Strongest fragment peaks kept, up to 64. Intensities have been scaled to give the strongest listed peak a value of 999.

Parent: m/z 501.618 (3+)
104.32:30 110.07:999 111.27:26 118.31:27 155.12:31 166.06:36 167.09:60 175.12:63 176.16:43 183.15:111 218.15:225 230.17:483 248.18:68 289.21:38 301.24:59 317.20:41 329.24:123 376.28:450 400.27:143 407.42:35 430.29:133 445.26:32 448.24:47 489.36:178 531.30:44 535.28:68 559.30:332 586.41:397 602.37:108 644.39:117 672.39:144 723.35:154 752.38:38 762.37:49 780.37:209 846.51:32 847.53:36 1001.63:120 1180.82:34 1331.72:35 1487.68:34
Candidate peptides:
1) [TMT6plex]-SMSTSGHPIK[TMT6plex] [very strong]
Formula: C59[13C]8H113N15[15N]2O19S | Bonds covered: 8 of 9 | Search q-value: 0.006 | Source protein: Serine/threonine-protein kinase MARK1 (MARK1, Q9P0L2) | Order not shown by the fragments: T4-S5
Assigned peaks:
110.07 immonium H
230.17 cleaved tag
376.28 y_1
586.41 y_3
780.37 b_6
489.36 y_2
723.35 b_5
535.28 b_3
762.37 b_6-18
448.24 b_2
317.20 b_1
289.21 a_1
752.38 a_6

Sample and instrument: Species of origin: Homo sapiens. Proteolytic enzyme: trypsin.